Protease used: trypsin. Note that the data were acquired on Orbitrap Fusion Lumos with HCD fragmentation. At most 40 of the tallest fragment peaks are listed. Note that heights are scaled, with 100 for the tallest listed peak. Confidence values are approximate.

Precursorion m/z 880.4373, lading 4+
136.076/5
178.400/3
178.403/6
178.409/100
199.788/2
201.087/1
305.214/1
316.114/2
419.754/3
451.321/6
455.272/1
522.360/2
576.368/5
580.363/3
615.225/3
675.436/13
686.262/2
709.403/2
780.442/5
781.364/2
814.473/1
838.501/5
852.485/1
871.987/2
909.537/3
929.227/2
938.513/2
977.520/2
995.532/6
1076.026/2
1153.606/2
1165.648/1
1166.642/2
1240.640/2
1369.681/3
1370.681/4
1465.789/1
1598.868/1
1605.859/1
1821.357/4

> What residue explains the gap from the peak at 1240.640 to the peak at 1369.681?
The interval measures 129.041 and matches glutamate (E), residue mass 129.043.

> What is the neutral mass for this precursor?
The value is 3517.720 Da, the product of (m/z − 1.00728) and 4.

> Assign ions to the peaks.
y1 +K[TMTpro] 451.321
y2 +E 580.363
y3 +E 709.403
y4 +A 780.442
y6 +SA 938.513
y7 +G 995.532
y9 +AV 1165.648
b3 +[TMTpro]-SLA 576.368
b4 +V 675.436
b5 +Y 838.501
b6 +A 909.537
b8 +ED 1153.606
b9 +S 1240.640
b10 +E 1369.681
y7-H2O 977.520
int. AED 316.114
int. PESDGE 615.225
imm(Y) 136.076
cleaved tag 305.214
y9 13C 1166.642
b10 13C 1370.681

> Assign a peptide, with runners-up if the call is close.
[TMTpro]-SLAVYAEDSEPESDGEAGIEAVGSAAEEK[TMTpro]
Confidence: confident

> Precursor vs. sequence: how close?
The computed m/z is 880.4343; the error is therefore +3.4 ppm.

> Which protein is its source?
SAP30-binding protein (SAP30BP, Q9UHR5), residues 10 to 38.

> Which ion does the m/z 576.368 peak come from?
That's b3 at m/z 576.368, in other words the first 3 residues (SLA), charge 1+.

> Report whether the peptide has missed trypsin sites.
None were missed.